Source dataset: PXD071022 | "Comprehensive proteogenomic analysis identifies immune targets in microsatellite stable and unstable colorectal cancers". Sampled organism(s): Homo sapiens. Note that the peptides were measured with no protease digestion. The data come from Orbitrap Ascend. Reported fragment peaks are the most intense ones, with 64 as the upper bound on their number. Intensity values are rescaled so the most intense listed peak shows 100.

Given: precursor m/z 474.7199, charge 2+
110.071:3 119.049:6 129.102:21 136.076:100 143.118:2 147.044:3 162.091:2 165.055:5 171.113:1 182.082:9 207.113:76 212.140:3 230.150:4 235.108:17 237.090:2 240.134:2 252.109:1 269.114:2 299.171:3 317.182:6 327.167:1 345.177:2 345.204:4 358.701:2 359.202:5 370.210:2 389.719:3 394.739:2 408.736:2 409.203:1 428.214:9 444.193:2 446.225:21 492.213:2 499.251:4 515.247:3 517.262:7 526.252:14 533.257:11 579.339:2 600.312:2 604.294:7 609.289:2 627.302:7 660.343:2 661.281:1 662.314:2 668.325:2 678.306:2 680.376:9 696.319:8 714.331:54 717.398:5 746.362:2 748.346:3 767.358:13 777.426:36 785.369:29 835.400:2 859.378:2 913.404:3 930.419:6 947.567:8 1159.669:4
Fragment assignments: 136.076: immonium Y, 207.113: a_2, 714.331: y_6, 785.369: y_7, 446.225: internal STKE, 235.108: b_2, 526.252: y_4, 767.358: b_7, 182.082: y_1, 696.319: y_6-H2O, 627.302: y_5, 317.182: internal STK, 230.150: internal TK, 299.171: internal STK-H2O, 212.140: internal TK-H2O, 269.114: y_2, 609.289: y_5-H2O, 662.314: b_6-H2O, 345.177: internal KES, 327.167: internal KES-H2O
Suggested sequence: YASTKESY, probability 99%
Modified residues: none | Chemical formula: C42H61N9O16 | Calculated monoisotopic mass: 947.4236 Da | Bond coverage: 6 of 7 | Source protein: Perilipin-3 (PLIN3, O60664) | Neutral mass: 947.425 Da | Order not shown by the fragments: K5-E6